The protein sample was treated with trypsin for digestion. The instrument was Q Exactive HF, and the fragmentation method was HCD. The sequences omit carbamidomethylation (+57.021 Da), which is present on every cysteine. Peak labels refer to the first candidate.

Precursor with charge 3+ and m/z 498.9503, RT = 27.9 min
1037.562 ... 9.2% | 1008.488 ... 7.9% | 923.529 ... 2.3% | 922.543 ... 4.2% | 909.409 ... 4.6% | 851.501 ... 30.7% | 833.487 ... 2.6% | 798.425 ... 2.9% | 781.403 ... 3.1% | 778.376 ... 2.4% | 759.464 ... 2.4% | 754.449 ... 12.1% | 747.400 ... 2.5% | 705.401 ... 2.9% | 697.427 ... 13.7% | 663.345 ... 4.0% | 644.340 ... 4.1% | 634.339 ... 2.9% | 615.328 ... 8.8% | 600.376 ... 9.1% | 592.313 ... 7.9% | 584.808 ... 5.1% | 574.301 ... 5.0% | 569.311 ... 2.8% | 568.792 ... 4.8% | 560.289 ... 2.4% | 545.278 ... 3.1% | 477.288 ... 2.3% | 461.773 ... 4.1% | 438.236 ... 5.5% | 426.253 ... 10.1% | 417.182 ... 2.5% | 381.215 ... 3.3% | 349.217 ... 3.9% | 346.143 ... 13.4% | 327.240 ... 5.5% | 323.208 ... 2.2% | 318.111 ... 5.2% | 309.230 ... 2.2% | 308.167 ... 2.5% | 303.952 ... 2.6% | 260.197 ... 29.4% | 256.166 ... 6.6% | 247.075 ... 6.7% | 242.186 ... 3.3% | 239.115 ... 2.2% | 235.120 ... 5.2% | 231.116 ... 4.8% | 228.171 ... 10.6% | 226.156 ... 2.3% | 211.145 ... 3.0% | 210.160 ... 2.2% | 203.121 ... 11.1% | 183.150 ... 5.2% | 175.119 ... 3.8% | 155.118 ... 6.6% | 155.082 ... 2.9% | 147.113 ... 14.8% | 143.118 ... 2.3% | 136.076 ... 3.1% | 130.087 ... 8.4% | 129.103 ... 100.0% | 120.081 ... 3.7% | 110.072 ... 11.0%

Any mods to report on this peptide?
No, nothing to report.

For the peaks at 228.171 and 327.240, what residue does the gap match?
The spacing of 99.069 matches valine (V), whose residue mass is 99.068.

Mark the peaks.
* 129.10 = y1-H2O
* 130.09 = y1-NH3
* 147.11 = y1
* 155.08 = PG internal
* 155.12 = b3-H2O++
* 203.12 = VM-CO internal
* 210.16 = b2-H2O
* 211.15 = b2-NH3
* 226.16 = PK internal
* 228.17 = b2
* 231.12 = VM internal
* 242.19 = y2-H2O
* 247.08 = MD internal
* 260.20 = y2
* 309.23 = b3-H2O
* 318.11 = MDA internal
* 323.21 = PPK internal
* 327.24 = b3
* 346.14 = VMD internal
* 349.22 = y6++
* 417.18 = VMDA internal
* 426.25 = y8++
* 438.24 = PPKD internal
* 461.77 = y9++
* 584.81 = y11++
* 592.31 = PGPPKD internal
* 600.38 = y5
* 634.34 = y12++
* 644.34 = b6
* 697.43 = y6
* 754.45 = y7
* 798.43 = b8
* 833.49 = y8-H2O
* 851.50 = y8
* 922.54 = y9
* 1037.56 = y10

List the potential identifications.
VKVMDAPGPPKDLK - 99%

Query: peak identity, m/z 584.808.
m/z 584.808 represents y11++, namely the last 11 residues (MDAPGPPKDLK), charge 2+.

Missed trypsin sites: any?
Uncut after K2 and K11; total 2.

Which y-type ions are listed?
y1, y2, y5, y6, y7, y8, y9, y10, y11 and y12.

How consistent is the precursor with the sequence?
The calculated m/z equals 498.9498; accordingly, the error equals +1.0 ppm.